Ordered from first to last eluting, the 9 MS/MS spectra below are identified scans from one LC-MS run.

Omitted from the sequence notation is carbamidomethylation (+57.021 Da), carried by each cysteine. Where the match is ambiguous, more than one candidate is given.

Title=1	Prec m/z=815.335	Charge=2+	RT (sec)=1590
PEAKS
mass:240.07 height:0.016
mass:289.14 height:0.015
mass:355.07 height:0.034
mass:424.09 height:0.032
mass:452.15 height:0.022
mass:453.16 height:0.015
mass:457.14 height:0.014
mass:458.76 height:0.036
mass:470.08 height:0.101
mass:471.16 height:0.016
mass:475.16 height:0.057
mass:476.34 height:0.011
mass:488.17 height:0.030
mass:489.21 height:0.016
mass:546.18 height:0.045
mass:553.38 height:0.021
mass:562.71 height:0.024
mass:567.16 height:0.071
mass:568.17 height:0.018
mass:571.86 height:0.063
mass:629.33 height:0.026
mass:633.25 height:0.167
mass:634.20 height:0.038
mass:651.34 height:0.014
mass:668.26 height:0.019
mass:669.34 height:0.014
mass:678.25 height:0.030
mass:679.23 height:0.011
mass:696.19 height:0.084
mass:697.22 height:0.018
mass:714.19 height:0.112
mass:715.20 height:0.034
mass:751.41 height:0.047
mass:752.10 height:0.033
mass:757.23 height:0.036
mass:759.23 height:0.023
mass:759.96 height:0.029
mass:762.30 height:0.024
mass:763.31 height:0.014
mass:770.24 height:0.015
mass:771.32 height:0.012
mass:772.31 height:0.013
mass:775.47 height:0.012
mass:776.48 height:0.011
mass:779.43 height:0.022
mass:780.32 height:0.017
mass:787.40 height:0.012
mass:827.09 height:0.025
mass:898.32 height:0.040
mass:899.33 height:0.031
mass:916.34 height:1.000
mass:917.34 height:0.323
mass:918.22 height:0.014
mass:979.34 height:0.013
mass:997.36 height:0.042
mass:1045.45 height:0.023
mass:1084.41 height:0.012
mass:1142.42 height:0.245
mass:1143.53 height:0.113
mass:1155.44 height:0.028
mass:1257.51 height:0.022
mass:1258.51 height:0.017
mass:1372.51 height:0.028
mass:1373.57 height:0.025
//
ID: EQDDPEPGESAGENR (confidence 99%)
Monoisotopic mass: 1628.6550 Da
Explained peaks: 240.07 [b2-H2O], 289.14 [y2], 355.07 [b3-H2O], 458.76 [y9^2+], 470.08 [b4-H2O], 475.16 [y4], 476.34 [y4 iso1], 488.17 [b4], 546.18 [y5], 562.71 [y11-H2O^2+], 567.16 [b5-H2O], 571.86 [y11^2+], 629.33 [y12^2+], 633.25 [y6], 634.20 [y6 iso1], 696.19 [b6-H2O], 714.19 [b6], 715.20 [b6 iso1], 762.30 [y7], 763.31 [y7 iso1], 898.32 [y9-H2O], 916.34 [y9], 917.34 [y9 iso1], 979.34 [b9-H2O], 997.36 [b9], 1045.45 [y10], 1142.42 [y11], 1143.53 [y11 iso1], 1155.44 [b11], 1257.51 [y12], 1258.51 [y12 iso1], 1372.51 [y13], 1373.57 [y13 iso1]

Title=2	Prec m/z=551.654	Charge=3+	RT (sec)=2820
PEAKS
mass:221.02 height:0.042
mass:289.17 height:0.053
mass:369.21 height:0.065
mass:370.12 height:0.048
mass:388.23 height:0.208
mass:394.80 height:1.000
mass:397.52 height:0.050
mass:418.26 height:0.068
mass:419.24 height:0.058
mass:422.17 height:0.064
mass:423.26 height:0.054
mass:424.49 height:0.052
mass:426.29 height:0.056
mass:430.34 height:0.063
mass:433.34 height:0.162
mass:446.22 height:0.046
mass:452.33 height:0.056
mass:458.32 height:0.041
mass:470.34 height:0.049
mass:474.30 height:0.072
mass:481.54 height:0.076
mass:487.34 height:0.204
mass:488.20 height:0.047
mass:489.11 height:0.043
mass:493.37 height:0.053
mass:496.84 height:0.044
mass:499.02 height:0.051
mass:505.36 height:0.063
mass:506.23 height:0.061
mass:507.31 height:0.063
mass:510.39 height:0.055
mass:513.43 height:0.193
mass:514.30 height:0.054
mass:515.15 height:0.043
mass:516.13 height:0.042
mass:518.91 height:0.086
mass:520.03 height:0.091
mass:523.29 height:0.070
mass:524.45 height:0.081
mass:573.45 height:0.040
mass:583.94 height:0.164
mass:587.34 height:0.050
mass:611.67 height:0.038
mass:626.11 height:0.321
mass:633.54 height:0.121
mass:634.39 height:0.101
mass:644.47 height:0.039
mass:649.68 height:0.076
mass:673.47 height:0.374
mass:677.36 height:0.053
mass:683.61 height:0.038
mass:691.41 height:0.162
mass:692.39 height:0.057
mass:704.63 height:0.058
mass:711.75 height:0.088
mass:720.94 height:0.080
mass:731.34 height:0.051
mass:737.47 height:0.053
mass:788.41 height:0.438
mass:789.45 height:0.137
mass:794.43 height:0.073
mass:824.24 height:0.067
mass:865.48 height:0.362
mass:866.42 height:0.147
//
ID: KPIIVQDAPGFVVNR (confidence 99%)
Monoisotopic mass: 1651.9410 Da
Explained peaks: 289.17 [y2], 388.23 [y3], 394.80 [y7^2+], 430.34 [y8^2+], 433.34 [b8^2+], 452.33 [b4], 487.34 [y4], 488.20 [y4 iso1], 510.39 [b10^2+], 583.94 [b11^2+], 633.54 [b12^2+], 634.39 [y5], 673.47 [y6-H2O], 691.41 [y6], 692.39 [y6 iso1], 788.41 [y7], 789.45 [y7 iso1], 794.43 [b7], 865.48 [b8], 866.42 [b8 iso1]

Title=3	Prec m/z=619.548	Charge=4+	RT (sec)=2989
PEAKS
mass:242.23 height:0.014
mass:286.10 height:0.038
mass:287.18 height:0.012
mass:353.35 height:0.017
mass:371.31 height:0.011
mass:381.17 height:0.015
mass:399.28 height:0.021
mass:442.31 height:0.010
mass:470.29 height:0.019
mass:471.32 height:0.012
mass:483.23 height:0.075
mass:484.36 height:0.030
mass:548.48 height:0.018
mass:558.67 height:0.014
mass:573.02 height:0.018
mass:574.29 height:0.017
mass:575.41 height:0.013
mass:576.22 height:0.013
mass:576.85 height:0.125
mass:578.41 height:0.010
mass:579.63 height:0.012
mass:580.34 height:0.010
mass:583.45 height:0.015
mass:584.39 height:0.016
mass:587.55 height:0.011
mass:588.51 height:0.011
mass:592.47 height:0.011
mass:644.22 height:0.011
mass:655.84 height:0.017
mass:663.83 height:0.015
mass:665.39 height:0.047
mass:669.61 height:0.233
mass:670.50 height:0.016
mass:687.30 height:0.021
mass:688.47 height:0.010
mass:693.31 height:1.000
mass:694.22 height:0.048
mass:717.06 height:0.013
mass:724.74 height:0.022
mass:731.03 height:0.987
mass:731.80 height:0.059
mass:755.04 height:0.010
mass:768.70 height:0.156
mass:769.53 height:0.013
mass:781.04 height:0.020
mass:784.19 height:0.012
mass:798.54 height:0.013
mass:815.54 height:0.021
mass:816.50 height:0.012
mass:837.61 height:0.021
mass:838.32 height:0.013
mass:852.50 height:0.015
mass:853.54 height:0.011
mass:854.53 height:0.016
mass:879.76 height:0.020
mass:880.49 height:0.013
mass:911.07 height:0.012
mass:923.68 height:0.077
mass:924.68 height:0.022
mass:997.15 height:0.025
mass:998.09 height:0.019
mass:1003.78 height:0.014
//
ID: GDIIACSPLLSHHDEEAFPNPR (confidence 90%)
Monoisotopic mass: 2474.1649 Da
Explained peaks: 286.10 [b3], 399.28 [b4], 483.23 [y4], 484.36 [y4 iso1], 669.61 [y17^3+], 693.31 [y18^3+], 731.03 [y19^3+], 768.70 [y20^3+], 997.15 [b18^2+]

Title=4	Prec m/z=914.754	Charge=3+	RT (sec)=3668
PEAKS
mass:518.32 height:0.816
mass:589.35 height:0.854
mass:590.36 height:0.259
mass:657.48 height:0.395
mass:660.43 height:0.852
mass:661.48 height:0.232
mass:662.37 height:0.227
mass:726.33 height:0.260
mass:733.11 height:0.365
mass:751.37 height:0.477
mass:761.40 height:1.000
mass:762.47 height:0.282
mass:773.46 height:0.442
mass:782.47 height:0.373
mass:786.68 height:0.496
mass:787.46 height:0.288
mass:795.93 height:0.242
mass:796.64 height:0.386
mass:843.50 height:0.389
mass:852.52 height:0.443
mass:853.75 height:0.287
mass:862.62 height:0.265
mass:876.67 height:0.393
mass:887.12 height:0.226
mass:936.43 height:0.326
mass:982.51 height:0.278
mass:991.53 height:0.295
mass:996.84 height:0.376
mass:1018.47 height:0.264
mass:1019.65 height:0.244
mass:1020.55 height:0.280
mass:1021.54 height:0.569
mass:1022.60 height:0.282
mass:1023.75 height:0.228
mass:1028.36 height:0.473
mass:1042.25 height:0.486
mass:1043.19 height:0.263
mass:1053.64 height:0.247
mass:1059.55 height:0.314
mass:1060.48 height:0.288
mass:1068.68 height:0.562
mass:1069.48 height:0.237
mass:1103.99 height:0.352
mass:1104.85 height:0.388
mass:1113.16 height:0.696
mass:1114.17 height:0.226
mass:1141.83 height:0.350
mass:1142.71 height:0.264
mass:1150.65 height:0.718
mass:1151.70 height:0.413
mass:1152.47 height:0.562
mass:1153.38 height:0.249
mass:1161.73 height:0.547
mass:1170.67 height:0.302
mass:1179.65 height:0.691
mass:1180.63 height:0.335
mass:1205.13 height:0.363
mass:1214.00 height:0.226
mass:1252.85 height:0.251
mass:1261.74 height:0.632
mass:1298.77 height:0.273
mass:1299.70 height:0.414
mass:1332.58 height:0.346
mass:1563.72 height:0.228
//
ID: SCAGCSQGQTDGPSGLGTLFTAAGGSLGK (confidence 90%)
Monoisotopic mass: 2741.2385 Da
Explained peaks: 518.32 [y6], 589.35 [y7], 590.36 [y7 iso1], 660.43 [y8], 661.48 [y8 iso1], 751.37 [b7], 761.40 [y9], 762.47 [y9 iso1], 773.46 [b16-H2O^2+], 782.47 [b16^2+], 795.93 [y18^2+], 852.52 [b18-H2O^2+], 936.43 [b9], 982.51 [b20-H2O^2+], 991.53 [b20^2+], 996.84 [y22^2+], 1021.54 [y11], 1022.60 [y11 iso1], 1042.25 [b21^2+], 1068.68 [b22-H2O^2+], 1103.99 [y24^2+ or b23-H2O^2+], 1113.16 [b23^2+], 1141.83 [b24^2+], 1152.47 [b11], 1153.38 [b11 iso1], 1179.65 [y13], 1180.63 [y13 iso1], 1214.00 [b26^2+], 1298.77 [b28^2+], 1563.72 [b16]

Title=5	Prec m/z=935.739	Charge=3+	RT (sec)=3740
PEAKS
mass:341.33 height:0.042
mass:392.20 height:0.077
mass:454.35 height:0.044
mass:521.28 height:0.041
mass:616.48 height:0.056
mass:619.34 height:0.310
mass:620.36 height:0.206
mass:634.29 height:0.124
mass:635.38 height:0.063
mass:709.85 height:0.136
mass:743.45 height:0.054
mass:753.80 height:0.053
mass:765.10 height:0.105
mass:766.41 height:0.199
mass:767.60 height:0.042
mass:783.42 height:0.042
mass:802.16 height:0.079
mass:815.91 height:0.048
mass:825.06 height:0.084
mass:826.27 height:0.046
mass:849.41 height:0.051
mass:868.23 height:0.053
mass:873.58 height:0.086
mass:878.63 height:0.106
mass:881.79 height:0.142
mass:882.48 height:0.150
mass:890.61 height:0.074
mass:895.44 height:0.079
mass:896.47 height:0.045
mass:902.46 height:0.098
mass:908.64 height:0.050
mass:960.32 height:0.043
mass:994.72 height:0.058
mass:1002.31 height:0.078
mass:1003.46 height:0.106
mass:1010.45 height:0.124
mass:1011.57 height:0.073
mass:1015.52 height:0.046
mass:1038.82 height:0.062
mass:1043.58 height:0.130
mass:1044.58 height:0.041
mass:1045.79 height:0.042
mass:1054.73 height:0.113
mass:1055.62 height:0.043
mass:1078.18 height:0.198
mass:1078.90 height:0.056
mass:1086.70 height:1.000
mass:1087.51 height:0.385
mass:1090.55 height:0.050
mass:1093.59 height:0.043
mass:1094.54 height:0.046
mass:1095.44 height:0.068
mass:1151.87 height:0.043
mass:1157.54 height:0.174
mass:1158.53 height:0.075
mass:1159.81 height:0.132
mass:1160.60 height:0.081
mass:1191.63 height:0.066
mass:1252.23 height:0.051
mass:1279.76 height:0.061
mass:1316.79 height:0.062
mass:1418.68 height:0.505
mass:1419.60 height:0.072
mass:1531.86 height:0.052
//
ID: EIDEFPAQLNYDNVM[Oxidation]DEM[Oxidation]PFAER (confidence 90%)
Monoisotopic mass: 2804.1946 Da
Explained peaks: 619.34 [y5], 634.29 [b5], 635.38 [b5 iso1], 743.45 [y12^2+], 766.41 [y6], 767.60 [y6 iso1], 825.06 [b14^2+ or y13^2+], 881.79 [y14^2+], 895.44 [y7], 896.47 [y7 iso1], 902.46 [a8], 1010.45 [y8], 1015.52 [a9], 1043.58 [b9], 1044.58 [b9 iso1], 1086.70 [y18^2+], 1157.54 [b10 or y9], 1159.81 [y19^2+]

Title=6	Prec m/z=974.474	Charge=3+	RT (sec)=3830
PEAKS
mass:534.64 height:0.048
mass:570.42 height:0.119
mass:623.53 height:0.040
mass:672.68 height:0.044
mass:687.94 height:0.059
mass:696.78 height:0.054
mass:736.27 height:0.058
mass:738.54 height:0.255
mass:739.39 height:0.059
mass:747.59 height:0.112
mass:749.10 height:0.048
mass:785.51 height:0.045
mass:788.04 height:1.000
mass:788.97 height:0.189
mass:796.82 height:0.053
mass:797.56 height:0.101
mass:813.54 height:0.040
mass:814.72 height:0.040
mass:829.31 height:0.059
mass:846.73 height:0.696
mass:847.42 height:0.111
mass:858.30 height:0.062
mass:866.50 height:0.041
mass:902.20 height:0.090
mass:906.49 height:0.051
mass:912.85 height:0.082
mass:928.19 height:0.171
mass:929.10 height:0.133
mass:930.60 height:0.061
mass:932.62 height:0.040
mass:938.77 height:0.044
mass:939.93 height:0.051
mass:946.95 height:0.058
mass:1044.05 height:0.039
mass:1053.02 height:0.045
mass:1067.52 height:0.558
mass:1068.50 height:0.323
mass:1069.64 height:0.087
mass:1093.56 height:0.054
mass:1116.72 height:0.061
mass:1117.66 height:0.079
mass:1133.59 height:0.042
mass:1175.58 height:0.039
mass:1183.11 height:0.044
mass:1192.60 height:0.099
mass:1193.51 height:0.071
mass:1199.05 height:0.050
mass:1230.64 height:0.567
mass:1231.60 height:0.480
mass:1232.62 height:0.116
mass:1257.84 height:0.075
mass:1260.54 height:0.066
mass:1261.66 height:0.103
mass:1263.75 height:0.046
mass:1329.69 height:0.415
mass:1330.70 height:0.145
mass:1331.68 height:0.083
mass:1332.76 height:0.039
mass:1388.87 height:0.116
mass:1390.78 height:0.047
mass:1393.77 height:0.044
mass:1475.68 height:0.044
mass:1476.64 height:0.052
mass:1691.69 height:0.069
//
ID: VNQVESSGEYVAETVVYPTETVMYVK (confidence 90%)
Monoisotopic mass: 2920.4052 Da
Explained peaks: 570.42 [b5], 687.94 [b13-H2O^2+], 696.78 [b13^2+], 738.54 [b14-H2O^2+], 747.59 [b14^2+], 788.04 [b15-H2O^2+], 796.82 [b15^2+], 846.73 [b16^2+], 928.19 [b17^2+], 1067.52 [y9], 1068.50 [y9 iso1], 1093.56 [b10], 1175.58 [b11-NH3], 1192.60 [b11], 1193.51 [b11 iso1], 1230.64 [y10], 1231.60 [y10 iso1], 1263.75 [b12], 1329.69 [y11], 1330.70 [y11 iso1], 1475.68 [b14-H2O], 1476.64 [b14-NH3], 1691.69 [b16]

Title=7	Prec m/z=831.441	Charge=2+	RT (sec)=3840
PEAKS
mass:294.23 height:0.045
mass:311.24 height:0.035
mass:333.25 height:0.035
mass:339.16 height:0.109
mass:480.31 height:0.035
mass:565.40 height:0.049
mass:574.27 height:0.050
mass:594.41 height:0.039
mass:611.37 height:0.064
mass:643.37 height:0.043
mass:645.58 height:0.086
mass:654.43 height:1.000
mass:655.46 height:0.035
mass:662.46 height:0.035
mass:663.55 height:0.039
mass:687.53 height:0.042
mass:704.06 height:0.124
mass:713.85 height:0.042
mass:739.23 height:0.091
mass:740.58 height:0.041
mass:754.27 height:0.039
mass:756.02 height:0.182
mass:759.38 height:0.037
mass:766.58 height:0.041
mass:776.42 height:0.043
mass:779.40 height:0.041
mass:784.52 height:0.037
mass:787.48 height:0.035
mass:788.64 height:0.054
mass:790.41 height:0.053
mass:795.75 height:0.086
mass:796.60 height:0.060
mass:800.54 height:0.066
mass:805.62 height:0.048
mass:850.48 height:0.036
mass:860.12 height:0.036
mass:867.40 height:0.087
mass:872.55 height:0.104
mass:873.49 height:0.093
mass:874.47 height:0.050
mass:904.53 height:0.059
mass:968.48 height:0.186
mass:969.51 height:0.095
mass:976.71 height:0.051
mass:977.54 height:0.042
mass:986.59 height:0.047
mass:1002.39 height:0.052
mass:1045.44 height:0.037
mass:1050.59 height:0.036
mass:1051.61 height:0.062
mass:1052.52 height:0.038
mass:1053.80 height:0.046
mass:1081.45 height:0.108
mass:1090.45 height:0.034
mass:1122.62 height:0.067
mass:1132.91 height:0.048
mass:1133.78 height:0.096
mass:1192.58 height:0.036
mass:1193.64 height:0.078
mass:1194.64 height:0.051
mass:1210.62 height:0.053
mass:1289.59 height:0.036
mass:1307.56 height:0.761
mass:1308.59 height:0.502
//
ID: EQIVAAFQIITGDEK (confidence 85%); another sequence or form (confidence 15%)
Monoisotopic mass: 1660.8672 Da
Explained peaks: 594.41 [b6-H2O], 662.46 [y6], 759.38 [b7], 1050.59 [y9], 1192.58 [y11]

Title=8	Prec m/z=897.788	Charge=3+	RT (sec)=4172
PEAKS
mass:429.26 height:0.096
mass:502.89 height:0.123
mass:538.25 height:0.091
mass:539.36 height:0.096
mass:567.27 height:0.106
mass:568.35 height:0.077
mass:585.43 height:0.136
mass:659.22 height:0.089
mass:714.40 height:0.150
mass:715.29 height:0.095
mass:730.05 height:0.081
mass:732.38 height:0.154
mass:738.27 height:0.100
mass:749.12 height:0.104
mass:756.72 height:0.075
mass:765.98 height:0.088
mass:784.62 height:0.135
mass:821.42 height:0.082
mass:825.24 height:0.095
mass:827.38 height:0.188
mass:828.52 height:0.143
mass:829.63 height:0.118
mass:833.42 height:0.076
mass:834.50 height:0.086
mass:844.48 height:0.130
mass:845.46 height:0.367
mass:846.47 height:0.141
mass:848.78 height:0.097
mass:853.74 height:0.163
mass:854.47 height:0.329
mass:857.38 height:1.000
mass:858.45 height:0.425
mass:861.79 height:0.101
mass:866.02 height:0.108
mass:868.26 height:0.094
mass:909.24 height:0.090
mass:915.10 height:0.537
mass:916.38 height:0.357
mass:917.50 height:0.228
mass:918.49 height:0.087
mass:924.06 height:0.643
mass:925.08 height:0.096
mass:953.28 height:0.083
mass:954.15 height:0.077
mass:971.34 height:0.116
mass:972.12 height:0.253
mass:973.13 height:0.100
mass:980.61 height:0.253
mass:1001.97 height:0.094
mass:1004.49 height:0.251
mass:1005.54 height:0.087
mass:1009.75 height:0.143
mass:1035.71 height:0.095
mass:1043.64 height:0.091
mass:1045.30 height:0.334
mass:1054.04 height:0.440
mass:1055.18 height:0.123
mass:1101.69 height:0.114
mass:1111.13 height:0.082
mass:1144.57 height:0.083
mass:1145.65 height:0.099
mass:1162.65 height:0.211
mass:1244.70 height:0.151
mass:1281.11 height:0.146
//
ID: QTEILFLGPDENTAGTFPSDGALLGK (confidence 90%)
Monoisotopic mass: 2690.3439 Da
Explained peaks: 429.26 [y9^2+], 502.89 [y10^2+], 567.27 [b5-H2O], 585.43 [b5], 714.40 [b6-H2O], 730.05 [b13^2+], 732.38 [b6], 844.48 [b16^2+], 845.46 [b7], 846.47 [b7 iso1], 857.38 [y9], 858.45 [y9 iso1], 915.10 [y19-H2O^2+], 924.06 [y19^2+], 980.61 [y20^2+], 1004.49 [y10], 1005.54 [y10 iso1], 1054.04 [y21^2+], 1144.57 [y12-H2O], 1162.65 [y12], 1244.70 [b24^2+]

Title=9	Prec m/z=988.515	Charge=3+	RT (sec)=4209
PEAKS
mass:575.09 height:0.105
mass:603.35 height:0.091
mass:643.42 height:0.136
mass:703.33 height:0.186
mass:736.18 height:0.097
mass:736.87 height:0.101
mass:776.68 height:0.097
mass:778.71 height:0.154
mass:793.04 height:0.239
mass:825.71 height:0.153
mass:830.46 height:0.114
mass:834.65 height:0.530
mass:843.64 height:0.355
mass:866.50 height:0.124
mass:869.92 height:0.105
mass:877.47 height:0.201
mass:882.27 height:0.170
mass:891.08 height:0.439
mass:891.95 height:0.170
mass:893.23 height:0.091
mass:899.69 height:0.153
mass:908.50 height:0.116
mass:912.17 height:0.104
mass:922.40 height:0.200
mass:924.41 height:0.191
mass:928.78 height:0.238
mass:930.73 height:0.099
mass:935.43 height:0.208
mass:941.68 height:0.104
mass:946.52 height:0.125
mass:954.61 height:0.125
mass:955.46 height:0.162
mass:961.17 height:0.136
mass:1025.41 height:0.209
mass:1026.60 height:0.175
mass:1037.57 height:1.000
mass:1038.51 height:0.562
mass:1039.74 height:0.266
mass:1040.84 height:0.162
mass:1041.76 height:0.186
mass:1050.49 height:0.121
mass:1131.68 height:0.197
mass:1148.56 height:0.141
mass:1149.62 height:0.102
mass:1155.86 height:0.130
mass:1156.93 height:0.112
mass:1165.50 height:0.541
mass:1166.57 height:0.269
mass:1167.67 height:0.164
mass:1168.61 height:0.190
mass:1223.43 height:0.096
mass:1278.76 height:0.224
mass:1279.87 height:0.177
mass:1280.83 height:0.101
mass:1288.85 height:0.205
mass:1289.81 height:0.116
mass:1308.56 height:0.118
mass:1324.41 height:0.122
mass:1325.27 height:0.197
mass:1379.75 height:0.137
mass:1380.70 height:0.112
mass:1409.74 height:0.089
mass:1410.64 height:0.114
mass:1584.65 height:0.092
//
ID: FESSPIHNLPWYLTLQGNYTTLAGLK (confidence 90%)
Monoisotopic mass: 2962.5229 Da
Explained peaks: 703.33 [y7], 793.04 [b13^2+], 843.64 [b14^2+], 866.50 [y8], 891.08 [b15-H2O^2+], 1025.41 [b9], 1037.57 [y10], 1038.51 [y10 iso1], 1148.56 [y11-NH3], 1149.62 [y11-NH3 iso1], 1165.50 [y11], 1166.57 [y11 iso1], 1278.76 [y12], 1279.87 [y12 iso1], 1288.85 [b22^2+], 1308.56 [b11], 1324.41 [b23^2+], 1379.75 [y13], 1380.70 [y13 iso1], 1584.65 [b13]

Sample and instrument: This one is from Trypanosoma cruzi Dm28c. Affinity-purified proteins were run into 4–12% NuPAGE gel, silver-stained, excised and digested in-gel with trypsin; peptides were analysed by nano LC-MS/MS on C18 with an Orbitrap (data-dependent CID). Sample details: strain: Dm28c; genotype: wild type. The sample was digested using trypsin. Data acquired on LTQ Orbitrap XL ETD. Low-resolution MS/MS; allow 0.5 m/z on fragment masses.